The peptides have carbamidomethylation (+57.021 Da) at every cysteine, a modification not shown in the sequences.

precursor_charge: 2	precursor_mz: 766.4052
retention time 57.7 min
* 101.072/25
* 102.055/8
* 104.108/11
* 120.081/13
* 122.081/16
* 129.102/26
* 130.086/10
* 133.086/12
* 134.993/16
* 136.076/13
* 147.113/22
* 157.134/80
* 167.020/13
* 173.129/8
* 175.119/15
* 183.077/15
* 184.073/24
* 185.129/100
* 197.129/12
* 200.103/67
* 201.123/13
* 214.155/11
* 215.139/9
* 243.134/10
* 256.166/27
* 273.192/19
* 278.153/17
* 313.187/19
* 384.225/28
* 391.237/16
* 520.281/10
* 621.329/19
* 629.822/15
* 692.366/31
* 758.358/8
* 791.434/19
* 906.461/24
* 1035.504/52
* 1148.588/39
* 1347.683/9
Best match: ALAQIEDVATELMK
Est. probability: 0.99
Calculated monoisotopic mass: 1530.7963 Da
Order taken from the database: A1-L2
Peaks accounted for:
  147.113 y1
  278.153 y2
  391.237 y3
  520.281 y4
  621.329 y5
  692.366 y6
  791.434 y7
  906.461 y8
  1035.504 y9
  1148.588 y10
  1347.683 y12
  185.129 b2
  256.166 b3
  384.225 b4
  129.102 y1-H2O
  130.086 y1-NH3
  629.822 y11-H2O(2+)
  157.134 a2
  200.103 int(AQ)
  215.139 int(IE-CO)
  243.134 int(IE)
  313.187 int(LAQ)
  101.072 immonium Q
  102.055 immonium E

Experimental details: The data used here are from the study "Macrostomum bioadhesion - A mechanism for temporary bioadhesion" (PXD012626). Sample: Macrostomum lignano. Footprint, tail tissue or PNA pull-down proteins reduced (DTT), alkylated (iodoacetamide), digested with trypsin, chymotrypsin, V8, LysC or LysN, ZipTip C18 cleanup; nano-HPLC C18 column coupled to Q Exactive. Recorded for this sample: strain: DV1. The proteins were cleaved with trypsin. Setup: Q Exactive, HCD.